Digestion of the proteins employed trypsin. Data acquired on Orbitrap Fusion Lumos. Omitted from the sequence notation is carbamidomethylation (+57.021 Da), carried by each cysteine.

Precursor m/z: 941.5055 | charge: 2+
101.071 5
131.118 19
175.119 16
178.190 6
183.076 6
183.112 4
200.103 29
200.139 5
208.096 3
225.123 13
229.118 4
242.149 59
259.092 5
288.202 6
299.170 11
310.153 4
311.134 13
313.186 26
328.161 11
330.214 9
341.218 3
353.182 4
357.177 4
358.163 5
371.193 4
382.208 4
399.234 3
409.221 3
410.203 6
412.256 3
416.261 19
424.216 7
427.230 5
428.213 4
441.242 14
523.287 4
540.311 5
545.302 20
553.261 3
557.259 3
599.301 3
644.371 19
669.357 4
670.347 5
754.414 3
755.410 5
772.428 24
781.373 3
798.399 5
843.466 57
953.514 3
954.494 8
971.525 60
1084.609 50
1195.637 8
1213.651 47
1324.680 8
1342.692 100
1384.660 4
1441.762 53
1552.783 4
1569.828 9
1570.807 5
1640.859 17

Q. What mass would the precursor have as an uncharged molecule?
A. The expression (m/z − 1.00728) × 2 evaluates to 1880.996 Da.

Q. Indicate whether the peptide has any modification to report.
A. No, there is none to report.

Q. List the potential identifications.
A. LQAQVEELQAQVEQLR
Assignment confidence: 0.99

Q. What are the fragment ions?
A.
mz,ion
175.119,y1
288.202,y2
416.261,y3
545.302,y4
644.371,y5
772.428,y6
843.466,y7
971.525,y8
1084.609,y9
1213.651,y10
1342.692,y11
1441.762,y12
1569.828,y13
1640.859,y14
242.149,b2
313.186,b3
441.242,b4
540.311,b5
669.357,b6
798.399,b7
399.234,y3-NH3
754.414,y6-H2O
755.410,y6-NH3
953.514,y8-H2O
954.494,y8-NH3
1195.637,y10-H2O
1324.680,y11-H2O
1552.783,y13-NH3
225.123,b2-NH3
424.216,b4-NH3
523.287,b5-NH3
781.373,b7-NH3
200.103,internal-QA
229.118,internal-VE
259.092,internal-EE
299.170,internal-AQV
328.161,internal-QAQ
353.182,internal-ELQ-H2O
357.177,internal-QVE
358.163,internal-VEE
371.193,internal-ELQ
427.230,internal-QAQV
428.213,internal-AQVE
101.071,Q immonium

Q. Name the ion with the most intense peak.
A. The ion at m/z 1342.692 is y11, corresponding to the last 11 residues (EELQAQVEQLR), charge 1+.